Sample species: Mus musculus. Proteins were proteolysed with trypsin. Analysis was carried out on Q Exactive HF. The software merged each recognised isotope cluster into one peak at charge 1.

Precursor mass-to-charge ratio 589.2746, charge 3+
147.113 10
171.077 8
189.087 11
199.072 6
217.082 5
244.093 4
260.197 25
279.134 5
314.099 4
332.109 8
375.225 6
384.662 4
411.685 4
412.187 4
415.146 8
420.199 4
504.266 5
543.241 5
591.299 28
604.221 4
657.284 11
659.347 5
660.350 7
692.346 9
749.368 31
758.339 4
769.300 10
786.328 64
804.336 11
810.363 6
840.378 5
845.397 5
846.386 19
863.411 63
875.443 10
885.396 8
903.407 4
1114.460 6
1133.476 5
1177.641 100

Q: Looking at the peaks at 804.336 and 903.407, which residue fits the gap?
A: The two peaks differ by 99.071; this matches valine (V), residue mass 99.068.

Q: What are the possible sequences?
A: ESDTKNEVNGTSEDIK
Estimated probability: 99%

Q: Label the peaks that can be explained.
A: 786.328: b7-H2O; 863.411: y8; 749.368: y7; 591.299: y5; 260.197: y2; 846.386: y8-NH3; 657.284: b6-H2O; 189.087: a2; 804.336: b7; 147.113: y1; 692.346: y6; 415.146: b4-H2O; 885.396: b8-H2O; 332.109: b3; 199.072: b2-H2O; 375.225: y3; 810.363: b15^2+; 845.397: y8-H2O; 543.241: b5-H2O; 504.266: y4; 217.082: b2; 244.093: int. NE; 314.099: b3-H2O; 903.407: b8

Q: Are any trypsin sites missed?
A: 1 altogether: after K5.

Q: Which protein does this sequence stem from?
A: Luc7-like protein 3 (Luc7l3, Q5SUF2), residues 409 to 424.

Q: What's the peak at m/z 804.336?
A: m/z 804.336 is labelled b7, which refers to the first 7 residues (ESDTKNE), charge 1+.

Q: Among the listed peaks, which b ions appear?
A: b2, b3, b7, b8 and b15.